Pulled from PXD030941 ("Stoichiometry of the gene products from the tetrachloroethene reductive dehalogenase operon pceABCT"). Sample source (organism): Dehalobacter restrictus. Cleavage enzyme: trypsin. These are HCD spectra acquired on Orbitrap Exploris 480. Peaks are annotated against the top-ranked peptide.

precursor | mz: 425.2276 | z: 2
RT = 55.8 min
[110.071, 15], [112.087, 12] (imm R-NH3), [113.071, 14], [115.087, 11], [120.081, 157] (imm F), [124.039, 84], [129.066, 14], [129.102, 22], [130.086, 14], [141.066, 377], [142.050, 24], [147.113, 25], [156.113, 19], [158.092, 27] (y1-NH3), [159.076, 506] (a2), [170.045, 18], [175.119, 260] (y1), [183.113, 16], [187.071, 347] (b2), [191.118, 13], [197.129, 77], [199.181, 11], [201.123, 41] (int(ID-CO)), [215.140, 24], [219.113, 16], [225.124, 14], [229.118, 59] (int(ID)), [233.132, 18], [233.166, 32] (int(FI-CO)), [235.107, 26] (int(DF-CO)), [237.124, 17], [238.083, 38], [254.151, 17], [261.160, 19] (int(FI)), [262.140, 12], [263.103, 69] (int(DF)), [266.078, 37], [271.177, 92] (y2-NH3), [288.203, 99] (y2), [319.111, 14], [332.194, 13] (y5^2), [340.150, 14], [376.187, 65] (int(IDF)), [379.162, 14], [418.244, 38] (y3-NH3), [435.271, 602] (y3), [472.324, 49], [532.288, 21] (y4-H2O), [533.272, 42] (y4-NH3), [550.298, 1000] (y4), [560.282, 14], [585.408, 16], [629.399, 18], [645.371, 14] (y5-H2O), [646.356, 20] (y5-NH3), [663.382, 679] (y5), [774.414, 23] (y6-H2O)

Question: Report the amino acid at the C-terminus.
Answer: R, arginine.

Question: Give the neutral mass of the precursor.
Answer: Take the m/z, subtract 1.00728, multiply what remains by 2, and you get 848.441 Da.

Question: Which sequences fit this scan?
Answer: GEIDFIR [near certain]

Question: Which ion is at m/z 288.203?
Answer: The ion y2 accounts for m/z 288.203: the last 2 residues (IR), charge 1+.